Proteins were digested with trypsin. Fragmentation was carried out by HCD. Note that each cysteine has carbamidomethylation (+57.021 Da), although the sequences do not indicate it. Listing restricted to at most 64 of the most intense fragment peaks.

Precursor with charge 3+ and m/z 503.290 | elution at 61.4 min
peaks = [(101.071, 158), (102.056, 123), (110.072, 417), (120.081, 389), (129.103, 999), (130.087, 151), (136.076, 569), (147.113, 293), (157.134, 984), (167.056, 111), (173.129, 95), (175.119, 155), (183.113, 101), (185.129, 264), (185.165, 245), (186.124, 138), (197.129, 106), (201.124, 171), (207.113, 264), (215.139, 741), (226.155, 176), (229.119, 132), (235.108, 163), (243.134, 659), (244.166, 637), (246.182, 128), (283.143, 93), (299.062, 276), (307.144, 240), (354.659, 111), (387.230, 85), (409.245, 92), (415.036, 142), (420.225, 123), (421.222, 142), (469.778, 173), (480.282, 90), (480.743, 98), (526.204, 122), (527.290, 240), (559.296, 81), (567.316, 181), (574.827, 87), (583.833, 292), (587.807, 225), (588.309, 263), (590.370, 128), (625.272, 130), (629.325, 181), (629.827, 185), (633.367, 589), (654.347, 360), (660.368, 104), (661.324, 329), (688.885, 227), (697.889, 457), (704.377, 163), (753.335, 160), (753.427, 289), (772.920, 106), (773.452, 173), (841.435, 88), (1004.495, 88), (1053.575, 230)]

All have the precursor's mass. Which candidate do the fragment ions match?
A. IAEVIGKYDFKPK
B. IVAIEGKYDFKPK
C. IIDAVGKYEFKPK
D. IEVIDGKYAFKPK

D - IEVIDGKYAFKPK. The counts of b and y ions that match are 4 for A, 3 for B, 4 for C and 11 for D.

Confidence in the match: 99%
Peak annotations:
m/z 147.11: y1 +K
m/z 244.17: y2 +P
m/z 590.37: y5 +AFK
m/z 753.43: y6 +Y
m/z 469.78: y8++ +GK
m/z 1053.58: y9 +D
m/z 527.29: y9++
m/z 583.83: y10++ +I
m/z 633.37: y11++ +V
m/z 697.89: y12++ +E
m/z 243.13: b2 +IE
m/z 129.10: y1-H2O
m/z 130.09: y1-NH3
m/z 226.16: y2-H2O
m/z 574.83: y10-H2O++
m/z 688.89: y12-H2O++
m/z 215.14: a2
m/z 420.23: internal-GKYA
m/z 102.06: imm(E)
m/z 120.08: imm(F)
m/z 136.08: imm(Y)